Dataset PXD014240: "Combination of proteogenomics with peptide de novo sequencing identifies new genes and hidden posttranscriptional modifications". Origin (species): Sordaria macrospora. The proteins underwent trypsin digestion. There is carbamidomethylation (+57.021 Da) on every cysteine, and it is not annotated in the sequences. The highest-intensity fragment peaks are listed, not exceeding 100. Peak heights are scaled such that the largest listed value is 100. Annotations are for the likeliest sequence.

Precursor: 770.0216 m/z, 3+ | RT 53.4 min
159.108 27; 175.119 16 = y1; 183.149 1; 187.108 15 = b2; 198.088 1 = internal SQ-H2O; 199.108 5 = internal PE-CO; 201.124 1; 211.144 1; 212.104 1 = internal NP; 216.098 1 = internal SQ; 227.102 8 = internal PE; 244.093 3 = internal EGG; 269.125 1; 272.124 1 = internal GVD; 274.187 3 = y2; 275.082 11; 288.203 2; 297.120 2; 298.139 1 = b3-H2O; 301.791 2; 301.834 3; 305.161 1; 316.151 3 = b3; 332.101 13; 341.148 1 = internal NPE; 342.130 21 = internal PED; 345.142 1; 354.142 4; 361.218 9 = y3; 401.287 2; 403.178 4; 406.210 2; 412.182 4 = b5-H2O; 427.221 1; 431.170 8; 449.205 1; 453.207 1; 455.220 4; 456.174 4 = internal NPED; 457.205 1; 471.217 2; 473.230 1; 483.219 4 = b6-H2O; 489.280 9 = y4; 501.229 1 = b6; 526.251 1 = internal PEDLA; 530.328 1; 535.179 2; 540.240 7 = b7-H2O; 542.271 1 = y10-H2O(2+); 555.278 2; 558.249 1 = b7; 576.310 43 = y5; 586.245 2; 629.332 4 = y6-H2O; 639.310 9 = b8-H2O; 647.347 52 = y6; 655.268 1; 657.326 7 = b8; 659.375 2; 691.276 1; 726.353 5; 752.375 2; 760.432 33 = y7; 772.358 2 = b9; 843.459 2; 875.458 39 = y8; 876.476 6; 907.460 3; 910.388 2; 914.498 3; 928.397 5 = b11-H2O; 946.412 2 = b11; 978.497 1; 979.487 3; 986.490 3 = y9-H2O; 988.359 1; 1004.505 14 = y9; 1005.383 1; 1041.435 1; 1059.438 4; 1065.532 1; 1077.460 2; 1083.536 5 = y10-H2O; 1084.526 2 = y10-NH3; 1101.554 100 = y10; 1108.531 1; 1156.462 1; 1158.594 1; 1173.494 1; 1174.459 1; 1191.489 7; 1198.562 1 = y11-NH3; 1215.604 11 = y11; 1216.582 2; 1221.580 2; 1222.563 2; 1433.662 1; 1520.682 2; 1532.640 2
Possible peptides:
1. SVEGGAGVDSSM(ox)NPEDLASQSVR [good, 90%]
Elemental formula: C91H150N28O40S | Calculated monoisotopic mass: 2307.0285 Da | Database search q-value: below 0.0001 | From protein: Septin-type G domain-containing protein (SMACR_06002, A0A8S8ZEW2) | Protein positions: 294-316 | Neutral mass: 2307.043 Da
Looks chimeric with: NCGVPLTNETNEAM(ox)TEEIIR (3+), giving b2 at 275.082, y2 at 288.203, b3 at 332.101, y3 at 401.287, b4 at 431.170, y4 at 530.328, y5 at 659.375, y7 at 907.460, y8 at 978.497, y10 at 1221.580